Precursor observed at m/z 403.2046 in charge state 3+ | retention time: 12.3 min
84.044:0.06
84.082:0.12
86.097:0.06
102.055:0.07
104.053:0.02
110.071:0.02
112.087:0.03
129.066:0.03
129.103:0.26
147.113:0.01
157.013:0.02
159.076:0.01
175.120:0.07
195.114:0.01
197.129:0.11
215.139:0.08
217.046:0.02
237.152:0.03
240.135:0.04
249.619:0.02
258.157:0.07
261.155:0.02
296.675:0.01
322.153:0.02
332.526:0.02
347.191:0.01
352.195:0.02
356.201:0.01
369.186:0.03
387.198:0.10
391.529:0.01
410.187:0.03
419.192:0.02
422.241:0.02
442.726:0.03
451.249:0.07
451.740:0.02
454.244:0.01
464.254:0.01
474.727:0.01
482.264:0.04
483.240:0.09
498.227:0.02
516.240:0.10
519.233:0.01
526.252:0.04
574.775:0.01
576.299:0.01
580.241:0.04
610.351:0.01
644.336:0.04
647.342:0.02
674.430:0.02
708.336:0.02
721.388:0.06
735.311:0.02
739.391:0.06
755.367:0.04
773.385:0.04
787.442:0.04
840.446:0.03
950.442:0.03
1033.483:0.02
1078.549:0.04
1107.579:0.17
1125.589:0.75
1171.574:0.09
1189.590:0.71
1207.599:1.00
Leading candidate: EIKEKEEM[Oxidation]R (90%)
PTMs: oxidation on M8
Calculated monoisotopic mass: 1206.5914 Da
Error: +0.4 ppm
Explained intensity: 42%
Backbone bonds with an ion: 7 of 8
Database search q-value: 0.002
Organism: Homo sapiens
Observed mass: 1206.592 Da
Order not fixed by the main ion series: none
Fragment annotation: 84.04: imm(E-H2O), 84.08: imm(K-NH3), 86.10: imm(L/I), 102.06: a(1), 104.05: imm(M), 112.09: imm(R-NH3), 175.12: y(1), 215.14: a(2), 258.16: y(2)-CH4SO, 322.15: y(2), 387.20: y(3)-CH4SO, 410.19: y(6)-H2O(2+), 419.19: y(6)(2+), 474.73: y(7)-NH3(2+), 482.26: b(4)-H2O, 483.24: y(7)(2+), 516.24: y(4)-CH4SO, 580.24: y(4), 610.35: b(5)-H2O, 644.34: y(5)-CH4SO, 708.34: y(5), 739.39: b(6)-H2O, 1033.48: b(8), 1078.55: y(8), 1207.60: precursor

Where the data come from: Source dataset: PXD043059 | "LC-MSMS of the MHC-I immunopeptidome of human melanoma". The sample was sourced from Homo sapiens. Conditions of this sample: extract: MHC class I immunoprecipitated peptides. The spectra come from peptides that were not subjected to protease digestion. Instrument used: orbitrap.